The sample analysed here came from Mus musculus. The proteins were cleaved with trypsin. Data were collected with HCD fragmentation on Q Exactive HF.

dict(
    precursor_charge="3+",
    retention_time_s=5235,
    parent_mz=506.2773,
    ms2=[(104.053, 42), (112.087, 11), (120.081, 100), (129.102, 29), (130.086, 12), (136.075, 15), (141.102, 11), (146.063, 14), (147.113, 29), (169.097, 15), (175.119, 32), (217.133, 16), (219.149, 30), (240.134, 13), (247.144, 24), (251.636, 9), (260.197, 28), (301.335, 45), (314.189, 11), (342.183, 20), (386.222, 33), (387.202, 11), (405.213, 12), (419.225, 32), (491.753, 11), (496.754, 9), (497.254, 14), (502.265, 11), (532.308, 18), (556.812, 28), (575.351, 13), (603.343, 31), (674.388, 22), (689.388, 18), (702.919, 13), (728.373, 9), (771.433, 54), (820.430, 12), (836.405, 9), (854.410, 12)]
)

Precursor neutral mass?
First m/z − 1.00728, then × 3: 1515.810 Da.

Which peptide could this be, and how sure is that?
VFSAPPFPAAIGSQK
Posterior probability: 99%

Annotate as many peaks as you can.
  120.081 imm(F)
  771.433 y8
  386.222 y8^2+
  419.225 y4
  603.343 y6
  219.149 a2
  129.102 y1-H2O
  147.113 y1
  556.812 y11^2+
  247.144 b2
  674.388 y7
  342.183 PPF internal
  532.308 y5
  169.097 AP internal
  240.134 PAA internal
  405.213 b4
  130.086 y1-NH3
  387.202 b4-H2O
  141.102 AP-CO internal
  502.265 b5
  728.373 b7-H2O